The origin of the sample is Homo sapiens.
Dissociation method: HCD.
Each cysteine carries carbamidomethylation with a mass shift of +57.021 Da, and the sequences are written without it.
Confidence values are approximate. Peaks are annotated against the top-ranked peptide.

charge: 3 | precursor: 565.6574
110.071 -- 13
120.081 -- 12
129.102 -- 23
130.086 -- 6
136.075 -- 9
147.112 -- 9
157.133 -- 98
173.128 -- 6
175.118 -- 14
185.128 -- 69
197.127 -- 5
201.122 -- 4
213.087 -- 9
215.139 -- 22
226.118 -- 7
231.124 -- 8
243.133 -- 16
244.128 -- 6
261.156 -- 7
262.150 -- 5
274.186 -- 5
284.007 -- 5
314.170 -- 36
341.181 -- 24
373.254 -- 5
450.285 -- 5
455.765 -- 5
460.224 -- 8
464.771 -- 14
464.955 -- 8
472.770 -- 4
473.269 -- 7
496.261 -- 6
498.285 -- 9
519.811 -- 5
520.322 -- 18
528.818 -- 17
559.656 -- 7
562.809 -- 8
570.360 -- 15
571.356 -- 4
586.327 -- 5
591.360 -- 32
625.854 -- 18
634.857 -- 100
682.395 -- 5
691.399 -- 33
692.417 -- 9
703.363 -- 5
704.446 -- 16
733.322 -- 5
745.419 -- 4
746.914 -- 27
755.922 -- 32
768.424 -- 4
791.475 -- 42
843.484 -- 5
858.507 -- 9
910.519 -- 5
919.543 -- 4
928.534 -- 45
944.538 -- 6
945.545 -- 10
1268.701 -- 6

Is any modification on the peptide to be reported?
Nope.

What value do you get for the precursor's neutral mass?
Neutral mass = 3 × (m/z − 1.00728) = 1693.950 Da.

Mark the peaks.
mz,ion
110.071,immonium H
120.081,immonium F
157.133,a2
173.128,SL-CO internal
175.118,y1
185.128,b2
201.122,SL internal
213.087,PD internal
215.139,LE-CO internal
243.133,LE internal
244.128,DK internal
274.186,y2
314.170,b3
341.181,PDK internal
373.254,y3
455.765,y8-H2O^2+
464.771,y8^2+
496.261,b9^2+
519.811,y9-H2O^2+
520.322,y4
528.818,y9^2+
559.656,prec-H2O^3+
586.327,y10^2+
591.360,y5
625.854,y11-H2O^2+
634.857,y11^2+
682.395,y12-H2O^2+
691.399,y12^2+
704.446,y6
746.914,y13-H2O^2+
755.922,y13^2+
791.475,y7
910.519,y8-H2O
928.534,y8
1268.701,y11

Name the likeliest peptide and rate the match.
ALELPDKHSLAFVVR (very high)

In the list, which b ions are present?
b2, b3 and b9.

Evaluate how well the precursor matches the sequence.
Error in ppm: -0.7 (calculated m/z 565.6578).